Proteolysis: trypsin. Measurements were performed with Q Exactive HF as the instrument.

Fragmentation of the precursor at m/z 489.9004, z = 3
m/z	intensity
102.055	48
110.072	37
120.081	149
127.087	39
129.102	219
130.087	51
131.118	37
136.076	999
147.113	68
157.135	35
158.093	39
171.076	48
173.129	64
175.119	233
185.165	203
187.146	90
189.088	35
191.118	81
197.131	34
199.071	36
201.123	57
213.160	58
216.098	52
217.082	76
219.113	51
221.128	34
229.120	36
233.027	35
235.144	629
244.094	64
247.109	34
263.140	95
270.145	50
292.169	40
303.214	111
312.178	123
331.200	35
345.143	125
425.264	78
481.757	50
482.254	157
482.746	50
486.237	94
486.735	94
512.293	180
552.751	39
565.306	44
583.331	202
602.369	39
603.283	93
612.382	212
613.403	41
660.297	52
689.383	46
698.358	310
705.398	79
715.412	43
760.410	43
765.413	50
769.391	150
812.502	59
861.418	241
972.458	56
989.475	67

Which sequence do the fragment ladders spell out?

The precursor has m/z 489.9004 and charge 3+, which gives a neutral mass of 1466.679 Da.

From a start of water plus a proton (19.018), the y ions read from the C-terminal end:
y1 175.119: +156.101 = R
y2 312.178: +137.059 = H
y3 425.264: +113.086 = L/I
y4 512.293: +87.029 = S
y5 583.331: +71.038 = A
y6 698.358: +115.027 = D
y7 861.418: +163.060 = Y
y8 989.475: +128.057 = Q
Going from the last y ion to the whole peptide (MH+): 478.21 = an unresolved gap

Putting the steps together: <gap 478.21>QYDASLHR. This is not a full sequence. I and L are not distinguished.

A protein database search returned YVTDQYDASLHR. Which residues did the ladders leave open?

YVTD accounts for the 478.21 gap (calc. 478.206).
The whole peptide comes to 1466.679 Da, against 1466.679 measured.

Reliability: confident, 99%
Fragment ions: 136.076 is Y immonium; 235.144 is a2+; 698.358 is y6+; 861.418 is y7+; 175.119 is y1+; 583.331 is y5+; 512.293 is y4+; 345.143 is int. TDQ; 312.178 is y2+; 263.140 is b2+; 486.735 is y8-NH3++; 486.237 is y8-H2O++; 603.283 is y10++; 425.264 is y3+; 217.082 is int. TD; 989.475 is y8+; 244.094 is int. DQ; 173.129 is int. VT-CO; 201.123 is int. VT; 972.458 is y8-NH3+; 216.098 is int. DQ-CO; 292.169 is y5++; 158.093 is y1-NH3+; 552.751 is y9++; 110.072 is H immonium; 199.071 is int. TD-H2O; 189.088 is int. TD-CO